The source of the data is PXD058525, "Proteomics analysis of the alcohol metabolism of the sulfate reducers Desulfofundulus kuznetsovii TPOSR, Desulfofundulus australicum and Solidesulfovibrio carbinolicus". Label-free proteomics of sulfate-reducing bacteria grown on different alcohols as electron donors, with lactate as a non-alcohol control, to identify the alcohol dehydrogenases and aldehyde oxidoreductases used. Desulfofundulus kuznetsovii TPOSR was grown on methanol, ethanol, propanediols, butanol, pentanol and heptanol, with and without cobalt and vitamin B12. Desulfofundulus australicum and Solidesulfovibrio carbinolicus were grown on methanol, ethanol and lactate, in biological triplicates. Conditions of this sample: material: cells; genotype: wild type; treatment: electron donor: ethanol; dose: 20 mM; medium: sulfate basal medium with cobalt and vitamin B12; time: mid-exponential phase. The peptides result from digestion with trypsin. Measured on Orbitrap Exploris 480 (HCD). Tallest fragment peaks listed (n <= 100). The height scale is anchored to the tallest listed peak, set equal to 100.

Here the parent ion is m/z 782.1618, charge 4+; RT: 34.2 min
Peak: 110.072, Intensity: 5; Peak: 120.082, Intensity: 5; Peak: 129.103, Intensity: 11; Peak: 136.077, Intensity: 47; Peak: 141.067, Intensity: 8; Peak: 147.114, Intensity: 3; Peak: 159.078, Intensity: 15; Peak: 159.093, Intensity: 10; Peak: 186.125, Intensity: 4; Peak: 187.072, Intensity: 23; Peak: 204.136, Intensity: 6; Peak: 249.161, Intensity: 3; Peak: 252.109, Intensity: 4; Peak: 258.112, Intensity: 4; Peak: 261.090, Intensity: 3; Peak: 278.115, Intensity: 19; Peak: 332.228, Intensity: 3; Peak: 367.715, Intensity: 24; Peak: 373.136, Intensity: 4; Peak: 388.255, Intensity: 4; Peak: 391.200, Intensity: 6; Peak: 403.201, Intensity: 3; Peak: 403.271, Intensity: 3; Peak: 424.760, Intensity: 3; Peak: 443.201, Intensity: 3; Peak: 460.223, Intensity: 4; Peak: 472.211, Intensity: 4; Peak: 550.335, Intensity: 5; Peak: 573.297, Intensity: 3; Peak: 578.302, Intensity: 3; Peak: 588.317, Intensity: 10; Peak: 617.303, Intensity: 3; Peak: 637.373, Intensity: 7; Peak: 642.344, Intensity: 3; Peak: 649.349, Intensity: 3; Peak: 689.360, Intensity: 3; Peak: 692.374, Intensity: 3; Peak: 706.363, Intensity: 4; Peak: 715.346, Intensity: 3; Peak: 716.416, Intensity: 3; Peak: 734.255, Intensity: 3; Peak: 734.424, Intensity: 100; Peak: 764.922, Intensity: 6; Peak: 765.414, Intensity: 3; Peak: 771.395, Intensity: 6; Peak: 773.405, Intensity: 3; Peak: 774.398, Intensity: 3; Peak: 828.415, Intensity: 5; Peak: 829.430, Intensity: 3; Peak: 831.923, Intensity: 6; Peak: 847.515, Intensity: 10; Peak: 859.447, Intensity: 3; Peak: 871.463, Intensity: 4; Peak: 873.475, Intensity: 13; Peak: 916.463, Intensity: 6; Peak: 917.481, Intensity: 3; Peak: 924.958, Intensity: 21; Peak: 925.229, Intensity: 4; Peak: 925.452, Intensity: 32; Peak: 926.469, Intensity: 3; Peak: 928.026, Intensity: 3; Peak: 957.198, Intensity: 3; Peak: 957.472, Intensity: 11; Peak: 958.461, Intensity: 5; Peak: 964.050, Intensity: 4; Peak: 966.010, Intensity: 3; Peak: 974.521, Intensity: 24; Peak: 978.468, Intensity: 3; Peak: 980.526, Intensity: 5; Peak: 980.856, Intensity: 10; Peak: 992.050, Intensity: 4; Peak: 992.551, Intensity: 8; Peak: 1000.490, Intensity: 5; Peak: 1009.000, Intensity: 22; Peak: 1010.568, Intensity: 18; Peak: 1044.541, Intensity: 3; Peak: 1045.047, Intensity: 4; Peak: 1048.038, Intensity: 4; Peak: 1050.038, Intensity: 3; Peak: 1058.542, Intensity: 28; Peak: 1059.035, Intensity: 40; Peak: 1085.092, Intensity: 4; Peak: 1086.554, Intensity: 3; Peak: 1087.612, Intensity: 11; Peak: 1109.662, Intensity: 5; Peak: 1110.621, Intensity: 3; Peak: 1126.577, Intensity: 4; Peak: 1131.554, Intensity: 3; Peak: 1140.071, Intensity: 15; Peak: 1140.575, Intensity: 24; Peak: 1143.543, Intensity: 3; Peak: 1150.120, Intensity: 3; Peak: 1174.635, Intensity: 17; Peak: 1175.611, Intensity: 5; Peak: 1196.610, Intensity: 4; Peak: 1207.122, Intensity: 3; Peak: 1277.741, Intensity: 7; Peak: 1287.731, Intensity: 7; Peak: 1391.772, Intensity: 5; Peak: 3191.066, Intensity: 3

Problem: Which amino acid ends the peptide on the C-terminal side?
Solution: That is lysine (K).

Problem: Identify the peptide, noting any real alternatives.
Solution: GEADVDKLEWGALNVHNPAVYLPSFAGKK
Confidence: highly likely, 95%

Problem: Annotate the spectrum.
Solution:
imm H	110.072
imm F	120.082
y1-H2O	129.103
imm Y	136.077
y1	147.114
a2	159.078
imm W	159.093
internal-GK	186.125
b2	187.072
internal-HN	252.109
b3	258.112
y3	332.228
y7++	367.715
b4	373.136
internal-PSFA	403.201
y4	403.271
internal-PSFAG	460.223
b5	472.211
y5	550.335
internal-PSFAGK	588.317
y6	637.373
y7-H2O	716.416
y7	734.424
y14++	764.922
b8	828.415
y8	847.515
b24+++	859.447
y16++	871.463
b17++	924.958
b17++ iso1	925.452
y17++	928.026
b9	957.472
y27+++	980.526
y27+++ iso1	980.856
y19++	992.050
y9-H2O	992.551
b19-NH3++	1000.490
b19++	1009.000
y9	1010.568
b20-NH3++	1050.038
b20++	1058.542
b20++ iso1	1059.035
y20++	1085.092
y10	1109.662
b21-NH3++	1131.554
b21++	1140.071
b21++ iso1	1140.575
b10	1143.543
b22++	1196.610
y12	1277.741
y13	1391.772
Likely interfering peptide: YNLSLTGDDVVALGK, 2+, precursor 782.92. Ions: y2 204.136, b2 278.115, y4 388.255, b3 391.200, y9 873.475, y10 974.521, y11 1087.612, y12 1174.635, y13 1287.731